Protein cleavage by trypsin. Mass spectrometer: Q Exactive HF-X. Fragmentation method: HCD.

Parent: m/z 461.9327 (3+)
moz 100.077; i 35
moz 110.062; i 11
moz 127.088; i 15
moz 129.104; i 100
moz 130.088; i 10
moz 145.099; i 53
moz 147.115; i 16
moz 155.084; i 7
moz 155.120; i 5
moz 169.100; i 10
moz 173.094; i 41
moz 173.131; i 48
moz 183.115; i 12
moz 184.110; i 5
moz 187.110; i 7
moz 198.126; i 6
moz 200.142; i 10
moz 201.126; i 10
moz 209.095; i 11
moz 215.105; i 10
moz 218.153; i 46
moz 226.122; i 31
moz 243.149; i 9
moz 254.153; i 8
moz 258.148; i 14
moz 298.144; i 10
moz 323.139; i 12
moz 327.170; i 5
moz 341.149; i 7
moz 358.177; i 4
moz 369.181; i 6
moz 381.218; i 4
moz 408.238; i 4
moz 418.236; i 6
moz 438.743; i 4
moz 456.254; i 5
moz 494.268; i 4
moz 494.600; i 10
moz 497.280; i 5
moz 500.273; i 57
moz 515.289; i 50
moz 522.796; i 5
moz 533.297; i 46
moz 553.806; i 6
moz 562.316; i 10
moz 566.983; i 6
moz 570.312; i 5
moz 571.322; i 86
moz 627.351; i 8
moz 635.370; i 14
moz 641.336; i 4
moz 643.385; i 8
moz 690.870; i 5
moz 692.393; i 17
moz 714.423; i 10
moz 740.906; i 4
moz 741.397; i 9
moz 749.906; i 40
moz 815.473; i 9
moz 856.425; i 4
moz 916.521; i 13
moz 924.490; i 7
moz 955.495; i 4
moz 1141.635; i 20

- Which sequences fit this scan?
  NKPQTTAKPAEAK - 99%

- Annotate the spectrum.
  129.104,y1-H2O
571.322,y11++
515.289,y5
218.153,y2
226.122,b2-NH3
1141.635,y11
692.393,precursor++
147.115,y1
635.370,y12++
258.148,y5++
916.521,y9
298.144,internal PAE
201.126,y2-NH3
200.142,y2-H2O
130.088,y1-NH3
714.423,y7
562.316,y11-H2O++
741.397,b7
243.149,b2
815.473,y8
643.385,y6
627.351,internal PQTTAK
369.181,internal PAEA
418.236,y4
456.254,precursor-NH3+++
497.280,y5-H2O
522.796,y10++
327.170,b6-NH3++
381.218,y11+++
408.238,y8++